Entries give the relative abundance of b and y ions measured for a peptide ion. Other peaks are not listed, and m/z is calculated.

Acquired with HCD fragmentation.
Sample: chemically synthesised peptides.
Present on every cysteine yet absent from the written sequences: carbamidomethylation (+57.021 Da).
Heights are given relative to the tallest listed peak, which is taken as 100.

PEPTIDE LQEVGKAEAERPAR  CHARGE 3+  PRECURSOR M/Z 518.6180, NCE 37
175.119 12 y1+
242.150 22 b2+
250.159 2 y4++
314.680 1 y5++
343.209 11 y3+
350.198 8 y6++
371.193 9 b3+
414.720 3 y7++
450.238 15 y8++
499.310 5 y4+
514.286 9 y9++
542.797 68 y10++
592.331 58 y11++
656.852 100 y12++
699.390 5 y6+
720.881 15 y13++
828.432 1 y7+
899.469 4 y8+
1027.564 1 y9+
1084.586 1 y10+

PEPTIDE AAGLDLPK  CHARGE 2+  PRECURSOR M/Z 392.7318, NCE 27
143.081 36 b2+
147.113 4 y1+
200.103 6 b3+
244.166 65 y2+
293.184 1 y5++
313.187 1 b4+
321.695 1 y6++
357.213 1 y7++
357.250 10 y3+
428.214 1 b5+
472.277 16 y4+
585.361 7 y5+
642.382 100 y6+
713.419 27 y7+

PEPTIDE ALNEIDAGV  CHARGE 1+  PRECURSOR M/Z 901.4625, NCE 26
175.108 2 y2+
185.128 4 b2+
246.145 3 y3+
299.171 15 b3+
361.172 3 y4+
428.214 100 b4+
474.256 11 y5+
541.298 31 b5+
603.298 5 y6+
656.325 28 b6+
717.341 5 y7+
727.362 33 b7+
784.384 16 b8+

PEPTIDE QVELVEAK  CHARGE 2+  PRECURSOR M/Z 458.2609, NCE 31
147.113 17 y1+
218.150 30 y2+
228.134 20 b2+
347.193 20 y3+
357.177 7 b3+
394.232 11 y7++
446.261 32 y4+
470.261 6 b4+
559.345 69 y5+
688.388 100 y6+
698.372 2 b6+
787.456 29 y7+

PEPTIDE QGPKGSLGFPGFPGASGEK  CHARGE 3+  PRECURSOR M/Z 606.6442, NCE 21
147.113 1 y1+
323.164 10 y7++
363.201 1 b8++
396.698 1 y8++
436.735 11 b9++
473.735 100 y10++
485.261 4 b10++
513.772 7 b11++
547.269 3 y11++
548.267 2 y6+
587.306 10 b12++
645.320 32 y7+
668.373 1 b7+
725.394 9 b8+
792.389 3 y8+
836.410 1 b18++
849.410 8 y9+
872.462 29 b9+
946.463 21 y10+
1026.537 3 b11+
1173.605 2 b12+

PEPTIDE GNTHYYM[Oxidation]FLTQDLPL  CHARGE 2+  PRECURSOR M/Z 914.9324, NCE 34
132.102 1 y1+
172.072 1 b2+
229.155 100 y2+
342.239 2 y3+
410.178 8 b4+
442.174 2 b7++
515.708 2 b8++
572.250 1 b9++
573.242 13 b5+
622.774 3 b10++
736.305 9 b6+
744.317 1 b12++
849.385 1 b14++
883.340 10 b7+
1030.409 12 b8+
1143.493 8 b9+
1244.541 2 b10+
1372.599 1 b11+
1487.626 5 b12+
1600.710 2 b13+